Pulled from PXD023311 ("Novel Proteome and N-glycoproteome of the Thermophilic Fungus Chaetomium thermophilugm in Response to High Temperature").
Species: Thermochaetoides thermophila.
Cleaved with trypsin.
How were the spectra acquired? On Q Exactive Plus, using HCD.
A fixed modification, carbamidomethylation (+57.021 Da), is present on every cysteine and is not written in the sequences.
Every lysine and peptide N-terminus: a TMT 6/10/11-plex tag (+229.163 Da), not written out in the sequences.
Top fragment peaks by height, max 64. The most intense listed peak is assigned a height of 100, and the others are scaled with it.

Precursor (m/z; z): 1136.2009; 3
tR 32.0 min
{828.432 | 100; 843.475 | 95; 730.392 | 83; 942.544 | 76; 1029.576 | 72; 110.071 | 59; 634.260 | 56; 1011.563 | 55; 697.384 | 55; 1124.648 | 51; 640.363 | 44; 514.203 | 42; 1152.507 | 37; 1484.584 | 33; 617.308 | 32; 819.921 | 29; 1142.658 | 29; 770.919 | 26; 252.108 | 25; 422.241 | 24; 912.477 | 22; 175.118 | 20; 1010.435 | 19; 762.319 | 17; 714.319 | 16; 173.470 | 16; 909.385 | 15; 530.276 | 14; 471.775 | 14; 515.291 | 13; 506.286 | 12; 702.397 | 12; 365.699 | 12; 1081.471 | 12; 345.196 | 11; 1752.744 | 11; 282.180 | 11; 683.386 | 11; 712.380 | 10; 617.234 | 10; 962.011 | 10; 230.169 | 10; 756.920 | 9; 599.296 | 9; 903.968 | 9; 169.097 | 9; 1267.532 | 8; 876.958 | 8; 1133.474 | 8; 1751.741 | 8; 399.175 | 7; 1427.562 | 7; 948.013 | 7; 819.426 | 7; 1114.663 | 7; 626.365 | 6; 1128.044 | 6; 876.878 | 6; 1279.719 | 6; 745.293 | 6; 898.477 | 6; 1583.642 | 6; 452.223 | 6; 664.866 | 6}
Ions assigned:
828.43 b13++
843.48 b6
730.39 b5
942.54 b7
1029.58 b8
110.07 imm(H)
634.26 y5
1011.56 b8-H2O
697.38 b11++
1124.65 b9-H2O
640.36 b10++
514.20 int(HNFD)
1152.51 y10
1484.58 y13
617.31 b4
819.92 b13-NH3++
1142.66 b9
770.92 b12++
252.11 int(HN)
912.48 b15++
175.12 y1
1010.44 y8
762.32 y6
909.39 y7
530.28 b3
702.40 a5
1081.47 y9
345.20 b1
1752.74 y16 M+1
712.38 b5-H2O
617.23 y5-NH3
962.01 b16++
230.17 whole tag
599.30 b4-H2O
903.97 b15-NH3++
169.10 int(PA)
1267.53 y11
876.96 b14++
1751.74 y16
399.18 int(HNF)
1427.56 y12
819.43 b13-H2O++
1114.66 a9
1128.04 b19++
1279.72 b10
745.29 y6-NH3
1583.64 y14
452.22 int(SIHN)
Matches:
1. DANSILVSIHNFDPAVGCDAATFQPCSDR (confidence 99%)
Theoretical neutral mass: 3405.5921 Da | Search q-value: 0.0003 | Source protein: Glucoamylase (CTHT_0002240, G0RZA2) | Position in protein: 316-344 | Organism: Chaetomium thermophilum | Measured neutral mass: 3405.581 Da | Order taken from the database: A2-N3, P25-D28